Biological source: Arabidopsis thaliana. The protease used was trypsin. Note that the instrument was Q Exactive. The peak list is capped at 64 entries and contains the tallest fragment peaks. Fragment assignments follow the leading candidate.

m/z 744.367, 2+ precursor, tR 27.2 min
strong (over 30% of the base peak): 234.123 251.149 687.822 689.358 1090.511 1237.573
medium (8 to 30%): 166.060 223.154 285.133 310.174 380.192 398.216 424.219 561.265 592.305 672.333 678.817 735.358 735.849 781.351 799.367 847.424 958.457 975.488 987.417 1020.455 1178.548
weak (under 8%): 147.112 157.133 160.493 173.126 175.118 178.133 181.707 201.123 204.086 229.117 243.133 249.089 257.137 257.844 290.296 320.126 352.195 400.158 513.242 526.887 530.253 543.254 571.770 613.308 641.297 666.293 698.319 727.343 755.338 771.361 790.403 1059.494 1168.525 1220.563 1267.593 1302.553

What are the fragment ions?
147.112 = y1, 310.174 = y2, 424.219 = y3, 592.305 = y5, 689.358 = y6, 790.403 = y7, 847.424 = y8, 975.488 = y9, 1090.511 = y10, 1237.573 = y11, 687.822 = y12++, 251.149 = b2, 398.216 = b3, 513.242 = b4, 641.297 = b5, 698.319 = b6, 799.367 = b7, 1178.548 = b11, 672.333 = y6-NH3, 958.457 = y9-NH3, 678.817 = y12-H2O++, 781.351 = b7-H2O, 223.154 = a2, 613.308 = a5, 735.358 = precursor-H2O++, 735.849 = precursor-NH3++, 257.137 = internal-HF-CO, 285.133 = internal-HF, 380.192 = internal-PPAN, 400.158 = internal-HFD, 543.254 = internal-PPANY

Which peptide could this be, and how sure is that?
IHFDQGTPPANYK
Conf.: 99%

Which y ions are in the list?
y1, y2, y3, y5, y6, y7, y8, y9, y10, y11 and y12.

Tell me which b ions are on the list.
b2, b3, b4, b5, b6, b7 and b11.

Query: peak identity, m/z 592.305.
m/z 592.305 corresponds to y5, i.e. the last 5 residues (PANYK), charge 1+.

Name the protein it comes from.
(thale cress) hypothetical protein (AXX17_At4g18660, A0A178UZJ6), residues 33 to 45 (not unique: other genes encoding it, 3).